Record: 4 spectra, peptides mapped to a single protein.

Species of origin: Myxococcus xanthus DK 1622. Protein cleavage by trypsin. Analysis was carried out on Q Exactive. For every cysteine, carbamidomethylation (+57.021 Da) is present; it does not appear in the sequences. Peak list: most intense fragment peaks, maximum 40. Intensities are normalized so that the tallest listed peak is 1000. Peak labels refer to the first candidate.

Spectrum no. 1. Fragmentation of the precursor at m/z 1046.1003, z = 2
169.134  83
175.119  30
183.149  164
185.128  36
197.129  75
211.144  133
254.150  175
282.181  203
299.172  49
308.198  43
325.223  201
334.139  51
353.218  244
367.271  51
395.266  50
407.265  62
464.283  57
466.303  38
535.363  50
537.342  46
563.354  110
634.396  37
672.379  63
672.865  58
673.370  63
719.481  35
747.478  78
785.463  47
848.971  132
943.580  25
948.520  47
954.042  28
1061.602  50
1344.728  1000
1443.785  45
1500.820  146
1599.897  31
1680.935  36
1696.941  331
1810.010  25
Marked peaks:
175.119: y1 +R
672.379: y7
785.463: y8 +I
948.520: y9 +Y
1061.602: y10 +L
1344.728: y13 +PGE
672.865: y13++
1443.785: y14 +V
1500.820: y15 +G
1599.897: y16 +V
1696.941: y17 +P
848.971: y17++
1810.010: y18 +L
954.042: y19++ +P
185.128: b2 +LA
282.181: b3 +P
395.266: b4 +L
747.478: b8
367.271: a4
719.481: a8
169.134: internal-PV-CO
183.149: internal-PL-CO
197.129: internal-PV
211.144: internal-PL
254.150: internal-PVG
308.198: internal-PLP
353.218: internal-PVGV
407.265: internal-PLPV
464.283: internal-PLPVG
563.354: internal-PLPVGV
673.370: y13++ 13C
Proposed sequence: LAPLPVGVPGELYIGGVQVGR - 99%

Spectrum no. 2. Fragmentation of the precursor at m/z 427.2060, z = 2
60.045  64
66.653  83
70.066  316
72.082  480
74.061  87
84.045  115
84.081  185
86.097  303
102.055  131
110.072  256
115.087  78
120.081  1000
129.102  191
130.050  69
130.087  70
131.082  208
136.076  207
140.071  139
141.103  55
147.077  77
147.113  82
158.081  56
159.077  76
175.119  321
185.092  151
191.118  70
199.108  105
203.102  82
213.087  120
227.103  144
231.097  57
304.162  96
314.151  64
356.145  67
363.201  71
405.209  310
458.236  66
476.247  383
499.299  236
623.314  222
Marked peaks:
175.119: y1 +R
304.162: y2 +E
405.209: y3 +T
476.247: y4 +A
623.314: y5 +F
231.097: b2 +ET
458.236: y4-H2O
213.087: b2-H2O
102.055: a1
203.102: a2
74.061: imm. T
84.045: imm. E-H2O
120.081: imm. F
Proposed sequence: ETFATER - 99%

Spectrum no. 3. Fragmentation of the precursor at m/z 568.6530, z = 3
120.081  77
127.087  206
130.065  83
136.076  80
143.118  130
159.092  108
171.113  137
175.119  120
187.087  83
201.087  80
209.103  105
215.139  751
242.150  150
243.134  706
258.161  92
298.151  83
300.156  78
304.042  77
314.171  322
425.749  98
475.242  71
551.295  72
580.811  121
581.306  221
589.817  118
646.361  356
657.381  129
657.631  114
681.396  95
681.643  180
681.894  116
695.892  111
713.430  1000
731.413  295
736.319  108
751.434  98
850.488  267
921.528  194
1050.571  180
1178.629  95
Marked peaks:
175.119: y1 +R
713.430: y7
850.488: y8 +H
425.749: y8++
921.528: y9 +A
1050.571: y10 +E
1178.629: y11 +Q
589.817: y11++
646.361: y12++ +L
695.892: y13++ +V
731.413: y14++ +A
243.134: b2 +LE
314.171: b3 +A
580.811: y11-H2O++
581.306: y11-NH3++
215.139: a2
143.118: internal-AV-CO
171.113: internal-AV
201.087: internal-EA
209.103: internal-AH
242.150: internal-LQ
300.156: internal-EAV
Proposed sequence: LEAVLQEAHPAAVVTR - 99%

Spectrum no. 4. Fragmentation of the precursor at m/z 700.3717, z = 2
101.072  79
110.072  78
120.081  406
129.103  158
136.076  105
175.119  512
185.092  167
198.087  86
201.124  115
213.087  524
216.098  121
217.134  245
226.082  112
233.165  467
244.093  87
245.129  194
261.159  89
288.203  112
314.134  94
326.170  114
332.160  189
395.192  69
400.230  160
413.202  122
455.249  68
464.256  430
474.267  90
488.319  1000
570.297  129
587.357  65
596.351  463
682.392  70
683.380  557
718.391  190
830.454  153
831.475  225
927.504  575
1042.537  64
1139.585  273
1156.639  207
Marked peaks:
175.119: y1 +R
400.230: y4 +PGA
596.351: y6 +PV
683.380: y7 +S
830.454: y8 +F
927.504: y9 +P
464.256: y9++
1042.537: y10 +D
1139.585: y11 +P
261.159: b2 +FI
570.297: b5 +PDP
455.249: y9-H2O++
233.165: a2
185.092: internal-SP
213.087: internal-PD
217.134: internal-PF-CO
245.129: internal-PF
326.170: internal-IPD
332.160: internal-PFS
120.081: imm. F
Proposed sequence: FIPDPFSPVPGAR - 99%
Apparently also in the isolation window: QDPDIIMIGEIR, charge 2, m/z 700.37; its peaks: b2 244.093, y2 288.203, y4 474.267, y6 718.391, y7 831.475, y10 1156.639

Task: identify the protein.
Non-ribosomal peptide synthase (MXAN_4414, Q1D438).